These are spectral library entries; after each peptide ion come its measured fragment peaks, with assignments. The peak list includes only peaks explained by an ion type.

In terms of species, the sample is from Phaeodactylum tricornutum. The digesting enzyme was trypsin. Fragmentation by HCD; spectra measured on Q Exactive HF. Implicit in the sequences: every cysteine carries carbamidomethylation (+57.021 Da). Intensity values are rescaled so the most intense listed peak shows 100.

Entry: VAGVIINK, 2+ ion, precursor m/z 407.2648
129.102 [100] "y1-H2O"
130.086 [25] "y1-NH3"
143.118 [72] "a2"
147.113 [36] "y1"
171.112 [34] "b2"
200.140 [7] "a3"
228.135 [52] "b3"
244.128 [12] "y2-NH3"
244.166 [10] "y4²⁺"
261.155 [53] "y2"
270.182 [44] "internal GVI"
341.217 [25] "internal IIN"
357.206 [9] "y3-NH3"
374.239 [37] "y3"
383.265 [8] "internal GVII"
487.319 [8] "y4"
643.411 [9] "y6"
714.442 [24] "y7"
Estimated confidence: 99%

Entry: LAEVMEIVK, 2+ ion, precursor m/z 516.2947
102.055 [20] "immonium E"
104.053 [7] "immonium M"
129.102 [76] "y1-H2O"
130.086 [42] "y1-NH3"
147.112 [69] "y1"
157.133 [100] "a2"
185.128 [69] "b2"
246.181 [45] "y2"
300.155 [18] "internal AEV"
314.170 [16] "b3"
342.146 [17] "internal EVM-H2O"
359.265 [18] "y3"
360.158 [33] "internal EVM"
374.174 [36] "internal MEI"
473.242 [8] "internal VMEI"
488.307 [16] "y4"
489.199 [29] "internal EVME"
619.351 [28] "y5"
718.410 [16] "y6"
847.453 [21] "y7"
Estimated confidence: 99%

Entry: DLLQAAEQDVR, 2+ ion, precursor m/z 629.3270
101.072 [17] "immonium Q"
102.055 [8] "immonium E"
112.087 [5] "immonium R-NH3"
158.093 [10] "y1-NH3"
173.091 [5] "internal AE-CO"
175.119 [48] "y1"
201.088 [6] "internal AE"
201.123 [100] "a2"
229.118 [63] "b2"
242.150 [17] "internal LQ"
274.187 [66] "y2"
342.204 [8] "b3"
517.275 [6] "y4"
541.292 [5] "b5"
646.315 [16] "y5"
717.348 [25] "y6"
788.389 [57] "y7"
899.418 [18] "y8-NH3"
916.448 [28] "y8"
1029.528 [9] "y9"
Estimated confidence: 99%